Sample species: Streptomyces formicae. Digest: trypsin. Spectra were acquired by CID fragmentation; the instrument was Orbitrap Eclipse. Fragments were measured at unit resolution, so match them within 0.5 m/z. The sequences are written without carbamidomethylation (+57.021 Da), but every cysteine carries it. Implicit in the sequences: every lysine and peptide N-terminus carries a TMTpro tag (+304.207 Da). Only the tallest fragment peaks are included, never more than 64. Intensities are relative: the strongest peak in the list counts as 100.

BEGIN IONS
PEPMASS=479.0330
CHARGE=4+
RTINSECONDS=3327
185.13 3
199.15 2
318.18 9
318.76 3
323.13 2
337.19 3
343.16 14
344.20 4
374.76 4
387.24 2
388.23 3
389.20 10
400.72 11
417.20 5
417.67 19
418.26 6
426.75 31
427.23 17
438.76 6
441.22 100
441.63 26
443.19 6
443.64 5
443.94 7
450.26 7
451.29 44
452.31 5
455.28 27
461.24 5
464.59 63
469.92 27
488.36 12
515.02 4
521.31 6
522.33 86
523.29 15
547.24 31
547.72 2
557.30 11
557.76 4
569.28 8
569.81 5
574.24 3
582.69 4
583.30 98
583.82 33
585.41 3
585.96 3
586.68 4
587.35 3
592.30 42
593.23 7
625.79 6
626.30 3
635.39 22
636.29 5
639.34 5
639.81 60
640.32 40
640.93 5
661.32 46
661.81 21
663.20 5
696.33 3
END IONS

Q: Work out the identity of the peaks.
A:
318.18: y3++
389.20: b8+++
400.72: b5++
417.67: y8+++
427.23: b9+++
441.22: y9+++ or b6-H2O++
451.29: y1
452.31: y1 M+1
464.59: b10+++
488.36: b11+++
522.33: y2
523.29: y2 M+1
557.30: y7++
583.30: b8++
592.30: b3
593.23: b3 M+1
635.39: y3
636.29: y3 M+1
639.81: b9++
661.32: y9++
663.20: b4

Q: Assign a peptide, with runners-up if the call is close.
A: TADAHVEHILAK
Confidence: high
Next best: none found